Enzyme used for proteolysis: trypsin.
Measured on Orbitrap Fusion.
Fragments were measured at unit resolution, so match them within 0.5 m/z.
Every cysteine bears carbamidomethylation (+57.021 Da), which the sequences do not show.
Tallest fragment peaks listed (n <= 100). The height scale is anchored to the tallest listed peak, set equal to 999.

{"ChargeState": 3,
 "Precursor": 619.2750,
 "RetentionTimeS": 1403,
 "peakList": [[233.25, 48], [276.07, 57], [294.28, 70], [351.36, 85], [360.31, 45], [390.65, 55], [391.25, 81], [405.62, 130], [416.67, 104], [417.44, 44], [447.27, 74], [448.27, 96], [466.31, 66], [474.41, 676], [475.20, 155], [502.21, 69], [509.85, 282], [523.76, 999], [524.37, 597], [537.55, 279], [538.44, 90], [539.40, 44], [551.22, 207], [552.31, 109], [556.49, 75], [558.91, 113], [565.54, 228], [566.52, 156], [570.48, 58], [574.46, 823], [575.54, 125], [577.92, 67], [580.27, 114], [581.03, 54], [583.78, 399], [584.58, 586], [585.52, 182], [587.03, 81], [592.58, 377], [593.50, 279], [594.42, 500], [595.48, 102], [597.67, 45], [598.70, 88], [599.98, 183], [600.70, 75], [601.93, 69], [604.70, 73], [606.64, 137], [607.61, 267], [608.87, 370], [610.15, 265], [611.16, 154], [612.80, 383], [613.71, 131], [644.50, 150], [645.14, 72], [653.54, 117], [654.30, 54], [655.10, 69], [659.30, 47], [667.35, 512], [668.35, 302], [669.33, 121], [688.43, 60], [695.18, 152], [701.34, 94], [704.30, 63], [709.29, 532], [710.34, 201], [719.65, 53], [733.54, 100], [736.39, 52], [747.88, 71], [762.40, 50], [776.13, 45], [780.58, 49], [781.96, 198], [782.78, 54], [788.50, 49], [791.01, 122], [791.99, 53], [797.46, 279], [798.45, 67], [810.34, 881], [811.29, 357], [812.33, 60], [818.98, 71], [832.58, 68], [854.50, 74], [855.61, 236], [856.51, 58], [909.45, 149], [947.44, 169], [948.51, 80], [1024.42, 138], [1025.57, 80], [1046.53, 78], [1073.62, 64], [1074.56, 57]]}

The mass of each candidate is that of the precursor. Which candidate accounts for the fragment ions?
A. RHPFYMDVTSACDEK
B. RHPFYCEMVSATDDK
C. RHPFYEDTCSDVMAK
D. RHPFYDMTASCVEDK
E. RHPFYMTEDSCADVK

RHPFYMDVTSACDEK, option A. Ion matches (b and y): 26 for A, 13 for B, 16 for C, 15 for D and 15 for E.

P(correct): 99%
Identified fragments: 551.22 y4, 709.29 y6, 810.34 y7, 405.62 y7^2, 909.45 y8, 1024.42 y9, 294.28 b2, 701.34 b5, 351.36 b5^2, 832.58 b6, 416.67 b6^2, 947.44 b7, 474.41 b7^2, 1046.53 b8, 523.76 b8^2, 574.46 b9^2, 653.54 b11^2, 791.01 b13^2, 855.61 b14^2, 608.87 b10-H2O^2, 644.50 b11-H2O^2, 391.25 y3 or b3, 733.54 y12^2 or b12^2, 781.96 y13^2 or b13-H2O^2, 710.34 y6 isotope, 811.29 y7 isotope, 948.51 b7 isotope, 1025.57 y9 isotope